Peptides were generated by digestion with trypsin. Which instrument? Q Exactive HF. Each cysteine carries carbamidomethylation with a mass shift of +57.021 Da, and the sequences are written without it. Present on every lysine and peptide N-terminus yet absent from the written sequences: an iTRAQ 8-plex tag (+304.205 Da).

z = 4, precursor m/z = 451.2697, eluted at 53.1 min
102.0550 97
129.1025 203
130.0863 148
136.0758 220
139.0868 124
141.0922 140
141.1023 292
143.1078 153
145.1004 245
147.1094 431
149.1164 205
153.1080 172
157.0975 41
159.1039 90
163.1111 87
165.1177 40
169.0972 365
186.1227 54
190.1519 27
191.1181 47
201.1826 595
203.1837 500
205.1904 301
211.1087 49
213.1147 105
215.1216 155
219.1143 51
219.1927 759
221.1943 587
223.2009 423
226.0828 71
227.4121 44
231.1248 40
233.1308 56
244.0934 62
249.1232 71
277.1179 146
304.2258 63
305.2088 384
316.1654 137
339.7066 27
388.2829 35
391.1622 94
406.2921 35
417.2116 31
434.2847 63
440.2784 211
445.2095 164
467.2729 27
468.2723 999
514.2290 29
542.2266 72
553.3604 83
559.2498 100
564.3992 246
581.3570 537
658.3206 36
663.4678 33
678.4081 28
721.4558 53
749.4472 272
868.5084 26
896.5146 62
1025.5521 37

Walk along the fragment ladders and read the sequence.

The neutral mass is 1801.050 Da for the 4+ precursor at m/z 451.2697.

b series from the N-terminal end, starting value H+ (1.007):
b1 468.2723: +467.2650 = Y with the terminal +304.21
b2 581.3570: +113.0847 = L/I
b3 678.4081: +97.0511 = P
b4 749.4472: +71.0391 = A
b5 896.5146: +147.0674 = F
b6 1025.5521: +129.0375 = E
The gap from the last b ion to the whole peptide (MH+, less water) is 758.49, which corresponds to residues left unassigned

Combined: YLPAFE[758.49]. These steps give only the mass of each gap. Leu and Ile weigh the same, so both are written L.

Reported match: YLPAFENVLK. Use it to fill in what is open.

The gap of 758.49 is NVLK(+304.21), calculated 758.496.
Its calculated mass is 1801.060 Da, and the precursor gives 1801.050.

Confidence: very high, 99%
Fragment assignments:
mz,ion
468.2723,b1
581.3570,b2
305.2088,tag ion
749.4472,b4
564.3992,y2
136.0758,imm(Y)
440.2784,a1
316.1654,internal PAF
559.2498,internal PAFEN
102.0550,imm(E)
391.1622,internal FEN
553.3604,a2
434.2847,y1-NH3
896.5146,b5
721.4558,a4
1025.5521,b6
658.3206,internal PAFENV
663.4678,y3
678.4081,b3